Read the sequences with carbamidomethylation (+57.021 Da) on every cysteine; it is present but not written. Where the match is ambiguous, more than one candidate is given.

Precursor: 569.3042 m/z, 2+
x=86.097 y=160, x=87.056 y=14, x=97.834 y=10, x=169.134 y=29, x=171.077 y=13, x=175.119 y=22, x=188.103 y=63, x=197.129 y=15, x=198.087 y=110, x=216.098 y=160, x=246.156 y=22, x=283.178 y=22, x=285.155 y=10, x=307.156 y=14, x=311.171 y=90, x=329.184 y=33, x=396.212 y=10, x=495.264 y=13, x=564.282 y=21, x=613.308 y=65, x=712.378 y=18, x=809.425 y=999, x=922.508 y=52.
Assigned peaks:
y_1: 175.119
y_2: 246.156
y_5: 613.308
y_5^2: 307.156
y_6: 712.378
y_7: 809.425
y_8: 922.508
b_2: 216.098
b_3: 329.184
y_7-18^2: 396.212
b_2-18: 198.087
b_3-18: 311.171
a_1: 87.056
a_2: 188.103
int. PV-28: 169.134
int. PV: 197.129
int. PVTHE: 564.282
immonium L/I: 86.097
Sequence: NTIPVTHEAR
Estimated probability: 0.99
Modified residues: none; Calculated monoisotopic mass: 1136.5938 Da; Intensity explained: 96%; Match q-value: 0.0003; Measured neutral mass: 1136.594 Da

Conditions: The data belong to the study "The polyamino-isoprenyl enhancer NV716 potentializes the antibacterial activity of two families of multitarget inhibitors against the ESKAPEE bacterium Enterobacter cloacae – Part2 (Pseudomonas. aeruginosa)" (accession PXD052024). Species sampled: Pseudomonas aeruginosa BWHPSA046. Recorded for this sample: strain: PAO1; material: total cell lysate; extract: streptavidin enrichment of desthiobiotin-clicked proteins. Digestion protease: trypsin. Acquired on Q Exactive Plus. These are deconvoluted peaks, so an ion of higher charge, the precursor included, can appear at its 1+ m/z.